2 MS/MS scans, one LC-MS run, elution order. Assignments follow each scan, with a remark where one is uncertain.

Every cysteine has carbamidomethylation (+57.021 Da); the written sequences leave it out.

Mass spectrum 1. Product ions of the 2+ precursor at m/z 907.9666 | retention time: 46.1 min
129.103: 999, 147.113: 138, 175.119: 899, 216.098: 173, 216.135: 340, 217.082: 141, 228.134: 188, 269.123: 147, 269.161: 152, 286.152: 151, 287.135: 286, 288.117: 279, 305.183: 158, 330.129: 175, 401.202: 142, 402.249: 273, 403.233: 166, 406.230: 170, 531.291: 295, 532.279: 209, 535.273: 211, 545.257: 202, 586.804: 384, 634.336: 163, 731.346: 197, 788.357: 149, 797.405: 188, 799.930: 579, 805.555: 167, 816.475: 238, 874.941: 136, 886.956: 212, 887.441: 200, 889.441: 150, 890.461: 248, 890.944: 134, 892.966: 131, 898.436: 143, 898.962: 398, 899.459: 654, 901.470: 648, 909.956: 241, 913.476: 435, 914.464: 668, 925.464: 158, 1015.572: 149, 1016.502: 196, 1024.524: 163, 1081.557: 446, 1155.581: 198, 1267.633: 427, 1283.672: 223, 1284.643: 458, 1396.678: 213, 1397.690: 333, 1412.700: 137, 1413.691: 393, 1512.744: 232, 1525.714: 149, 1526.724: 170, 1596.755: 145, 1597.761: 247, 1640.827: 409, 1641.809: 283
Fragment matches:
175.119,y1
402.249,y3
531.291,y4
901.470,y8
1016.502,y9
586.804,y10^2
799.930,y14^2
217.082,b2
288.117,b3
401.202,b4
914.464,b8
1155.581,b11
1284.643,b12
1413.691,b13
1512.744,b14
1640.827,b15
286.152,y2-17
1397.690,y12-17
1267.633,b12-17
1396.678,b13-17
898.962,precursor-18^2
899.459,precursor-17^2
228.134,int. VQ
330.129,int. AEE
Rank 1: SQ(+0.98)ALLERDGLAEEVQR
Certainty: 98%

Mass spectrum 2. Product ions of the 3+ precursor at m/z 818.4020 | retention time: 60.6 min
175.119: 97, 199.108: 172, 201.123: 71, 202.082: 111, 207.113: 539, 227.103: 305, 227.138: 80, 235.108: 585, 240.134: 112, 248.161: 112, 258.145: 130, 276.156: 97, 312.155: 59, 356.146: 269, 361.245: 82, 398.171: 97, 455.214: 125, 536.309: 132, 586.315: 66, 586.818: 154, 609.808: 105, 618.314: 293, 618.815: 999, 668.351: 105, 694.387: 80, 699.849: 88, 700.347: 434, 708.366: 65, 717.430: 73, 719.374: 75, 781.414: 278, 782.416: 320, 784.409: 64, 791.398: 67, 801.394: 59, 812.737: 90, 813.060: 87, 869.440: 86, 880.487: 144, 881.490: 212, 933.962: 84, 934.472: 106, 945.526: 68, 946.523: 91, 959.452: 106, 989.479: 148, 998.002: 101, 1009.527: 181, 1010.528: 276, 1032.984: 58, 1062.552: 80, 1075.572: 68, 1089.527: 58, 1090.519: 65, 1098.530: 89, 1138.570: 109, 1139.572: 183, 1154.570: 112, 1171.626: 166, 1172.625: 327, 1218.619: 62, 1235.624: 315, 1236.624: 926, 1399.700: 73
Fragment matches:
276.156,y2
536.309,y4
1139.572,y9
869.440,y14^2
933.962,y15^2
998.002,y16^2
708.366,y17^3
202.082,b2
959.452,b16^2
1032.984,b17^2
1089.527,b18^2
258.145,y2-18
989.479,y16-17^2
812.737,precursor-17^3
934.472,y15^2 isotope
Rank 1: SNEKQELQELN(+0.98)DRFANFIEK
Certainty: 55%
Close rivals: SNEKQELQ(+0.98)ELNDRFANFIEK [15%]; SNEKQELQELNDRFAN(+0.98)FIEK [10%]
Positional isomers that this scan does not fully resolve.

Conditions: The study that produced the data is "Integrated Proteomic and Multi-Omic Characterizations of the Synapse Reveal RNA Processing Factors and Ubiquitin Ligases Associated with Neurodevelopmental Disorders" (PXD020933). Species in the dataset: Homo sapiens and Mus musculus. PSD fractionation (sucrose/Triton/deoxycholate) or antibody immunoprecipitation from cortex lysate; SDS-PAGE, gel slices trypsin-digested, peptides extracted, stage-tip desalting; nanoLC (EASY-nLC1200) on Q Exactive Plus Orbitrap. Sample conditions: strain: hiPSC-derived induced neurons; material: induced neurons; time: 3 weeks; extract: postsynaptic density fraction. The protein sample was treated with trypsin for digestion. Fragmentation used: HCD.